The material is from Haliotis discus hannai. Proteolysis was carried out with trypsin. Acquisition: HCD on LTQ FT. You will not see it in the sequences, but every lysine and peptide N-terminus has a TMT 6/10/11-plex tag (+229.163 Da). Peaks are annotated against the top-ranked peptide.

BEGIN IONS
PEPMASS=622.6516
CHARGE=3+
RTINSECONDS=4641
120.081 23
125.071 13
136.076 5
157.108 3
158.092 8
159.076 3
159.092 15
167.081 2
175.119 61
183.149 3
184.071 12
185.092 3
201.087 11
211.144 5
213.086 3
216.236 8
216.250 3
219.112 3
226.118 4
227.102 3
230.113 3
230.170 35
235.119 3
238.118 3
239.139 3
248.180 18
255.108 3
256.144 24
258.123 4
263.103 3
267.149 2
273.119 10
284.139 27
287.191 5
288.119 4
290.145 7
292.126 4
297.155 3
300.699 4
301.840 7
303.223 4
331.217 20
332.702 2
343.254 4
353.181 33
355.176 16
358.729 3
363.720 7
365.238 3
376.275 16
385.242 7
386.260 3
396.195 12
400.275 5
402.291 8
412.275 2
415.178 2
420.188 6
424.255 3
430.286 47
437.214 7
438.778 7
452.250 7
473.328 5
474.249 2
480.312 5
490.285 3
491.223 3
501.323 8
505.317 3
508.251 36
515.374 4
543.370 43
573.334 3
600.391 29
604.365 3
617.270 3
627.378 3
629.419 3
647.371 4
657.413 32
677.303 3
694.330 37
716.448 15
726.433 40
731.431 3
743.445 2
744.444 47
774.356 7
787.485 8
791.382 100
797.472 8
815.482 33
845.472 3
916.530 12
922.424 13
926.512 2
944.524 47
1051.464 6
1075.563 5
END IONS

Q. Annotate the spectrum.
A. {"175.119": "y1 +R", "290.145": "y2 +D", "437.214": "y3 +F", "219.112": "y3++", "508.251": "y4 +A", "694.330": "y5 +W", "791.382": "y6 +P", "396.195": "y6++", "922.424": "y7 +M", "1051.464": "y8 +E", "331.217": "b1 +T", "430.286": "b2 +V", "543.370": "b3 +L", "600.391": "b4 +G", "657.413": "b5 +G", "744.444": "b6 +S", "815.482": "b7 +A", "944.524": "b8 +E", "1075.563": "b9 +M", "157.108": "y1-H2O", "158.092": "y1-NH3", "273.119": "y2-NH3", "420.188": "y3-NH3", "491.223": "y4-NH3", "677.303": "y5-NH3", "774.356": "y6-NH3", "412.275": "b2-H2O", "726.433": "b6-H2O", "797.472": "b7-H2O", "926.512": "b8-H2O", "303.223": "a1", "402.291": "a2", "515.374": "a3", "629.419": "a5", "716.448": "a6", "787.485": "a7", "916.530": "a8", "159.076": "int. SA", "201.087": "int. AE", "256.144": "int. PW-CO", "258.123": "int. WA", "263.103": "int. FD", "284.139": "int. PW", "288.119": "int. SAE", "355.176": "int. PWA", "415.178": "int. MPW", "617.270": "int. PWAFD", "120.081": "F immonium", "159.092": "W immonium", "230.170": "intact tag"}

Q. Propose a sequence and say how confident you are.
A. TVLGGSAEMPWAFDR
ID confidence: confident
Other candidates: -

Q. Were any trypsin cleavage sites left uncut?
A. No.

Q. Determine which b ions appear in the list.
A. b1, b2, b3, b4, b5, b6, b7, b8 and b9.

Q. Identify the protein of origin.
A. Hemocyanin type 1 (A0A7R6RYX0), residues 2025 to 2039.

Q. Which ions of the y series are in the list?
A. y1, y2, y3, y4, y5, y6, y7 and y8.